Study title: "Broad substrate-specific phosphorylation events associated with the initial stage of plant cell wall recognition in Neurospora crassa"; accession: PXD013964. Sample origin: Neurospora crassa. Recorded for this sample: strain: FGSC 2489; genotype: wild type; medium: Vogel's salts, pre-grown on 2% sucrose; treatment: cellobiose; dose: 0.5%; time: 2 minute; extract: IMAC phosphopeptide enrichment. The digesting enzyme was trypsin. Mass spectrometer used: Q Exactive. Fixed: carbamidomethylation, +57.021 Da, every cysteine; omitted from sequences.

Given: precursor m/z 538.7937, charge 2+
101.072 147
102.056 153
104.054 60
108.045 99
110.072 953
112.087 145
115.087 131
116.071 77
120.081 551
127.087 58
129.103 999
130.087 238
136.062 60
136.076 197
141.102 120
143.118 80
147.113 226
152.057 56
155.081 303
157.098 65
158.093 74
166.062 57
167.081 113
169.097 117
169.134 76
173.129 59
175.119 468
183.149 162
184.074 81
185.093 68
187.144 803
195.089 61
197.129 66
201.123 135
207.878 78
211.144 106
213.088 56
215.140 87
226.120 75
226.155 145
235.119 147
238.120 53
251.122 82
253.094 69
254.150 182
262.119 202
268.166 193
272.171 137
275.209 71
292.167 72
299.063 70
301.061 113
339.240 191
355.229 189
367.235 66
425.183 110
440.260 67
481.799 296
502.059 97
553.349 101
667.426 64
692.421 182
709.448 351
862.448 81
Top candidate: TIFNYYKK (prob. 90%)
Cleavages seen: 3 of 7
Taxon: Neurospora crassa
Observed mass: 1075.573 Da
Order not shown by the fragments: T1-I2, F3-Y6
Fragment ions: 129.10 y1-H2O, 187.14 a2, 120.08 immonium F, 130.09 y1-NH3, 147.11 y1, 136.08 immonium Y, 425.18 internal-FNY, 215.14 b2, 862.45 y6, 275.21 y2, 197.13 b2-H2O